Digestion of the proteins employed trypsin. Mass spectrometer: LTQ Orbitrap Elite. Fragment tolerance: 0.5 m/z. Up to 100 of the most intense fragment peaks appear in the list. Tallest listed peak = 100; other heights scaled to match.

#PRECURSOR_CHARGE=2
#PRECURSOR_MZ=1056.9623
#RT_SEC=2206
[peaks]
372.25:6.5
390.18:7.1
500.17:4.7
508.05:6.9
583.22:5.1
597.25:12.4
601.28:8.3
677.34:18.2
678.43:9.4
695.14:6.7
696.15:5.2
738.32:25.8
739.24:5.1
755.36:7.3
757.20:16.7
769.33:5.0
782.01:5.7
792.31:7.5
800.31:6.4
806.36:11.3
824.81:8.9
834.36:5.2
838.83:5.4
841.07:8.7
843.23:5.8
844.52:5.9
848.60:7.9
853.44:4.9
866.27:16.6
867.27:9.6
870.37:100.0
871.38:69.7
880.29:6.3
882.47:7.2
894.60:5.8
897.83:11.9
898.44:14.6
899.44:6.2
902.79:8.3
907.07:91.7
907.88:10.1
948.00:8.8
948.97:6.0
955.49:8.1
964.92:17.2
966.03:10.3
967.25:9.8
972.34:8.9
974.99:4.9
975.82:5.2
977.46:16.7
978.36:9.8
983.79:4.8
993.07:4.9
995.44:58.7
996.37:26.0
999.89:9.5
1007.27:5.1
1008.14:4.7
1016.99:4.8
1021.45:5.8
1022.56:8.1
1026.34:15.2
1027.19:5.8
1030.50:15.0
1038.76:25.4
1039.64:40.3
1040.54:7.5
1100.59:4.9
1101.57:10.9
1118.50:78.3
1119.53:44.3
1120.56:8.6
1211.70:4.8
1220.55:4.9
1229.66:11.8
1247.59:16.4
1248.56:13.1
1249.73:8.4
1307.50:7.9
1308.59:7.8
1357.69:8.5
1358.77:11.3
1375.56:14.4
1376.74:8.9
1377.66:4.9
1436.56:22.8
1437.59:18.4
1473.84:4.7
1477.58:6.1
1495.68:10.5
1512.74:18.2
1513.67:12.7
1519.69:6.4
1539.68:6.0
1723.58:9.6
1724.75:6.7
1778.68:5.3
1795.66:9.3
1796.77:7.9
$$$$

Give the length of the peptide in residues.
It has 22 residues.

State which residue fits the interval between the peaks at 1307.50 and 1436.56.
Spacing 129.06 -> glutamate (E), residue mass 129.04.

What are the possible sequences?
GGADGAGDHQEPSQETGEATAK, 98%

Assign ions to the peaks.
ion	m/z
y4	390.18
y7	677.34
y8	806.36
y10	1021.45
y11	1118.50
y12	1247.59
y13	1375.56
y14	1512.74
y14++	757.20
y18++	907.07
y20++	999.89
b8	601.28
b9	738.32
b10	866.27
b11	995.44
b14	1307.50
b15	1436.56
b18	1723.58
y4-H2O	372.25
y11-H2O	1100.59
y11-NH3	1101.57
y13-H2O	1357.69
y14-NH3	1495.68
b8-H2O	583.22
b11-H2O	977.46
b16-H2O	1519.69
b19++ or y18-H2O++	897.83
y7 iso1	678.43
b9 iso1	739.24
b10 iso1	867.27
b11 iso1	996.37
y11 iso1	1119.53
y12 iso1	1248.56
b14 iso1	1308.59
y13 iso1	1376.74
b15 iso1	1437.59
y14 iso1	1513.67
b18 iso1	1724.75

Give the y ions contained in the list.
y4, y7, y8, y10, y11, y12, y13, y14, y18 and y20.